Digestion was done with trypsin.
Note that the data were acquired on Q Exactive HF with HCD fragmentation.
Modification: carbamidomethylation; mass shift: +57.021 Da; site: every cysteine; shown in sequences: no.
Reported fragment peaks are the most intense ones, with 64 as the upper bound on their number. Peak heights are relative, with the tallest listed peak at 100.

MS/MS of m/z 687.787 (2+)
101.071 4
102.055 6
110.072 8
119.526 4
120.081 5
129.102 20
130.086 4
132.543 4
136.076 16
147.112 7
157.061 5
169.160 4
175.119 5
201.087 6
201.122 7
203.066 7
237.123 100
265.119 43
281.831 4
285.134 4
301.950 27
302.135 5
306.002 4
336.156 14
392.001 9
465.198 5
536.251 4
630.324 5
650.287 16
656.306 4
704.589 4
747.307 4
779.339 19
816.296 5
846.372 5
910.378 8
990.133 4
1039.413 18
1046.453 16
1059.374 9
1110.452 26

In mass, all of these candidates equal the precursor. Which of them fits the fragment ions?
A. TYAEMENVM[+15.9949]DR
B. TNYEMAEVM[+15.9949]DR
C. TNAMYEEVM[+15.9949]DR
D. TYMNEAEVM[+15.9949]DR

A
The counts of b and y ions that match are 10 for A, 2 for B, 2 for C and 4 for D.

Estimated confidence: 99%
Fragment matches: 175.119 y1, 536.251 y4, 650.287 y5, 779.339 y6, 910.378 y7, 1039.413 y8, 1110.452 y9, 265.119 b2, 336.156 b3, 465.198 b4, 846.372 y7-CH4SO, 1046.453 y9-CH4SO, 237.123 a2, 201.087 internal AE, 102.055 immonium E, 136.076 immonium Y